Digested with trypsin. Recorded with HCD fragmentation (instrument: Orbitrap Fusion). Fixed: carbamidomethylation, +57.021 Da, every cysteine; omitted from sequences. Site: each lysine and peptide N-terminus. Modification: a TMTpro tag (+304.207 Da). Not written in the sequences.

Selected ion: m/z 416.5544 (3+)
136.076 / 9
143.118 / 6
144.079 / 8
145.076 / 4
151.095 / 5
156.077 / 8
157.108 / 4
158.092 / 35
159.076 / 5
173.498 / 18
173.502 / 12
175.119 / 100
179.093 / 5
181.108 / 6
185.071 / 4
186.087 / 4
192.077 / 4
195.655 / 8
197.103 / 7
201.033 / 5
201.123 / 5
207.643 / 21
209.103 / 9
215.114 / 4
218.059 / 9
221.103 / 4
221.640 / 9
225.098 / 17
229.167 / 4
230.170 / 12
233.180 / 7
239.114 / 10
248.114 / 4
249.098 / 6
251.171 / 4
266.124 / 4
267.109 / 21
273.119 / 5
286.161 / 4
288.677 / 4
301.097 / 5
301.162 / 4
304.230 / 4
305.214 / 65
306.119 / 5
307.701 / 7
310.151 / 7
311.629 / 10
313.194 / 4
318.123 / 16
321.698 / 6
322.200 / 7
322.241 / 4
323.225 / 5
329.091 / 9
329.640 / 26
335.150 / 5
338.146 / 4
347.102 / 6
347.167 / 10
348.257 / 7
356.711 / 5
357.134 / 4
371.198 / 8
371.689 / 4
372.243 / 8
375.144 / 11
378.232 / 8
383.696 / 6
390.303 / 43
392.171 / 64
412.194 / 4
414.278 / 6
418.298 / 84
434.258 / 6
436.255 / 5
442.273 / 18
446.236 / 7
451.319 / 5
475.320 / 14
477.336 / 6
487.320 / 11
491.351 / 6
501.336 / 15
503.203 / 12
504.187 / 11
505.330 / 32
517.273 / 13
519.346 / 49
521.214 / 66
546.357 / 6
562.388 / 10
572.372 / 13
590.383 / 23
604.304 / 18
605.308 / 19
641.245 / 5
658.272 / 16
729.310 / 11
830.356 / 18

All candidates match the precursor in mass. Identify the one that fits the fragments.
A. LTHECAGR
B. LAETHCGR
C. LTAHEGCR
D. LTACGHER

Final answer: C, LTAHEGCR. The counts of b and y ions that match are 5 for A, 4 for B, 11 for C and 8 for D.

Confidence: very strong
Peaks accounted for: 175.12 -> y1, 335.15 -> y2, 392.17 -> y3, 521.21 -> y4, 658.27 -> y5, 329.64 -> y5(2+), 729.31 -> y6, 830.36 -> y7, 418.30 -> b1, 519.35 -> b2, 590.38 -> b3, 157.11 -> y1-H2O, 158.09 -> y1-NH3, 318.12 -> y2-NH3, 375.14 -> y3-NH3, 503.20 -> y4-H2O, 504.19 -> y4-NH3, 641.25 -> y5-NH3, 501.34 -> b2-H2O, 572.37 -> b3-H2O, 390.30 -> a1, 491.35 -> a2, 562.39 -> a3, 181.11 -> internal AH-CO, 209.10 -> internal AH, 218.06 -> internal GC, 239.11 -> internal HE-CO, 249.10 -> internal HE-H2O, 267.11 -> internal HE, 310.15 -> internal TAH, 329.09 -> internal EGC-H2O, 338.15 -> internal AHE, 347.10 -> internal EGC, 305.21 -> intact tag